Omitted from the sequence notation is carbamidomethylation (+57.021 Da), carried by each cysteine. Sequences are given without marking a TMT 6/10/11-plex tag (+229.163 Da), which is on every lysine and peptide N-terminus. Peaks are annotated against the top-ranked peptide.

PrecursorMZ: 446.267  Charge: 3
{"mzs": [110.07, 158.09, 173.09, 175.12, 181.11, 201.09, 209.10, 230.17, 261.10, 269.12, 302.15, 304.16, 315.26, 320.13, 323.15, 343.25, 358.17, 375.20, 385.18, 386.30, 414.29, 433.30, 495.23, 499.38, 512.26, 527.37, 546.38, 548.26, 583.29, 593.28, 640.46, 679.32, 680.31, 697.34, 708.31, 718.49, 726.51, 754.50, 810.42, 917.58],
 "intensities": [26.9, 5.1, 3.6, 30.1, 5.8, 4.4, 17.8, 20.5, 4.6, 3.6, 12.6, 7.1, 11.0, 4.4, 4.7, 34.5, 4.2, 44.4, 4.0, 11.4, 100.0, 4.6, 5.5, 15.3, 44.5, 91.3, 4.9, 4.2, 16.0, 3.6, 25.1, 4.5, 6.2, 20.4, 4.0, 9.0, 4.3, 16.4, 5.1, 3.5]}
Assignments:
175.12  y1+
304.16  y2+
375.20  y3+
512.26  y4+
583.29  y5+
697.34  y6+
810.42  y7+
343.25  b1+
414.29  b2+
527.37  b3+
640.46  b4+
754.50  b5+
158.09  y1-NH3+
358.17  y3-NH3+
495.23  y4-NH3+
680.31  y6-NH3+
315.26  a1+
386.30  a2+
499.38  a3+
726.51  a5+
173.09  internal-AE-CO
181.11  internal-AH-CO
201.09  internal-AE
209.10  internal-AH
323.15  internal-NAH
110.07  immonium H
230.17  intact tag
Assignment: LALLNAHAER
Confidence: 0.99
Competing matches: none in contention
Formula: C56[13C]4H102N17[15N]O16; Share of listed intensity explained: 90%; Backbone bonds with an ion: 9 of 9; Protein match: Leucine-rich PPR motif-containing protein, mitochondrial (Lrpprc, Q6PB66); Location: 270-279; Taxon: Mus musculus; Observed mass: 1335.779 Da

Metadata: The biological material was derived from Mus musculus. Conditions of this sample: strain: C57BL/6J; genotype: wild type. The digesting enzyme was trypsin. MS/MS acquired on Orbitrap Fusion Lumos.